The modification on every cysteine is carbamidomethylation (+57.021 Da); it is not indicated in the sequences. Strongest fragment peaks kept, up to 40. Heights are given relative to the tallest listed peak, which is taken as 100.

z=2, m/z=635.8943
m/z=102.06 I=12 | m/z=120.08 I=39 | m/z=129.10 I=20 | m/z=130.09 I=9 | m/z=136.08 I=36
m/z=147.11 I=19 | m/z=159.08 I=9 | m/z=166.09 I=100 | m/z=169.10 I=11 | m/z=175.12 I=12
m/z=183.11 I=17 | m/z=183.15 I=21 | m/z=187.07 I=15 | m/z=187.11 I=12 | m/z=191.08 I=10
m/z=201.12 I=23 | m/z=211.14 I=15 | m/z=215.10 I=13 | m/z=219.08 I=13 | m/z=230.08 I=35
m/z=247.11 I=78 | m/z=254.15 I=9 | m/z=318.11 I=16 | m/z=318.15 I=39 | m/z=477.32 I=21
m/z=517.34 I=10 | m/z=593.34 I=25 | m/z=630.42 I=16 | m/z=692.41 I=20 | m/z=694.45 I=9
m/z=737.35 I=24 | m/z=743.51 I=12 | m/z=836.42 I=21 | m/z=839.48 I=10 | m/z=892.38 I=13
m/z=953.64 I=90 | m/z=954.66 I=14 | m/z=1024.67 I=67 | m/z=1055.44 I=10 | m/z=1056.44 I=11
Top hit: VM[+15.9949]APLILTGVIK (firm)
Theoretical neutral mass: 1269.7730 Da | Precursor mass error: +0.8 ppm | Matched intensity: 41% | Bond coverage: 5 of 11 | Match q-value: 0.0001 | Organism: Marchantia polymorpha | Neutral mass: 1269.774 Da | Order not fixed by the main ion series: V1-M2, P4-I6, T8-I11
Matched peaks:
ion	m/z
y1	147.11
y5	517.34
y6	630.42
y9	953.64
y9^2+	477.32
y10	1024.67
b2	247.11
b3	318.15
y1-H2O	129.10
y1-NH3	130.09
b2-CH4SO	183.11
b3-CH4SO	254.15

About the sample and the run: Derived from Marchantia polymorpha. Recorded for this sample: run type: fraction series; material: thallus with rhizoids; pooled conditions: Tak-1, Tak-2, Mpfer-1, Mpmri-1; extract: strong cation exchange fractionation; fraction: SCX fraction 7. Protease used: trypsin. These are HCD spectra acquired on Q Exactive Plus.